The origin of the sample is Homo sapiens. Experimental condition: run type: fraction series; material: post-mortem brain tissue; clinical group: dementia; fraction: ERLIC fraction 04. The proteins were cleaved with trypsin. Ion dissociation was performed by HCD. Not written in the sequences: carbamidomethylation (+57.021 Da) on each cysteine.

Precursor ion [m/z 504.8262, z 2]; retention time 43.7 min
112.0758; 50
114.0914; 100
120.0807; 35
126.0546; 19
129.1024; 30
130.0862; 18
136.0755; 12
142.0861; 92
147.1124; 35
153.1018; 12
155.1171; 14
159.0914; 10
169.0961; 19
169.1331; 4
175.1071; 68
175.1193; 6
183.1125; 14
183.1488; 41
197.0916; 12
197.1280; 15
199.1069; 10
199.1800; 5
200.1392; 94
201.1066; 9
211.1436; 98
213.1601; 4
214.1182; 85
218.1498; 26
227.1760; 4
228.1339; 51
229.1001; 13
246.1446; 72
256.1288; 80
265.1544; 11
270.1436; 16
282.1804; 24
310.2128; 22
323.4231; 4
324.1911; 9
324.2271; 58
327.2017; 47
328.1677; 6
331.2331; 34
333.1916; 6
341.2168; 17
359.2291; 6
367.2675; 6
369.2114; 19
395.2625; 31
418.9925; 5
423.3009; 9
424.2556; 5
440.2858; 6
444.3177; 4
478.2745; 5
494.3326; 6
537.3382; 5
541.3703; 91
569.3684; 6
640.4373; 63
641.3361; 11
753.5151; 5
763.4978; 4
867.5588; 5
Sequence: (ac)-VNIVPILAK 0.65; alternatively (ac)-VNIVPLIAK 0.30
I/L variants: identical fragment masses.
Observed mass: 1007.638 Da
Ions assigned for the first candidate:
112.0758; 50 (unknown)
114.0914; 100 (a1)
120.0807; 35 (unknown)
126.0546; 19 (unknown)
129.1024; 30 (y1-18)
130.0862; 18 (y1-17)
136.0755; 12 (unknown)
142.0861; 92 (b1)
147.1124; 35 (y1)
153.1018; 12 (unknown)
155.1171; 14 (unknown)
159.0914; 10 (unknown)
169.0961; 19 (unknown)
169.1331; 4 (unknown)
175.1071; 68 (unknown)
175.1193; 6 (unknown)
183.1125; 14 (unknown)
183.1488; 41 (unknown)
197.0916; 12 (unknown)
197.1280; 15 (unknown)
199.1069; 10 (unknown)
199.1800; 5 (unknown)
200.1392; 94 (y2-18)
201.1066; 9 (unknown)
211.1436; 98 (unknown)
213.1601; 4 (unknown)
214.1182; 85 (unknown)
218.1498; 26 (y2)
227.1760; 4 (unknown)
228.1339; 51 (a2)
229.1001; 13 (unknown)
246.1446; 72 (unknown)
256.1288; 80 (b2)
265.1544; 11 (unknown)
270.1436; 16 (unknown)
282.1804; 24 (unknown)
310.2128; 22 (int IVP)
323.4231; 4 (unknown)
324.1911; 9 (unknown)
324.2271; 58 (int PIL)
327.2017; 47 (int NIV)
328.1677; 6 (unknown)
331.2331; 34 (y3)
333.1916; 6 (unknown)
341.2168; 17 (a3)
359.2291; 6 (unknown)
367.2675; 6 (unknown)
369.2114; 19 (b3)
395.2625; 31 (int PILA)
418.9925; 5 (unknown)
423.3009; 9 (unknown)
424.2556; 5 (int NIVP)
440.2858; 6 (unknown)
444.3177; 4 (y4)
478.2745; 5 (unknown)
494.3326; 6 (unknown)
537.3382; 5 (unknown)
541.3703; 91 (y5)
569.3684; 6 (unknown)
640.4373; 63 (y6)
641.3361; 11 (unknown)
753.5151; 5 (y7)
763.4978; 4 (unknown)
867.5588; 5 (y8)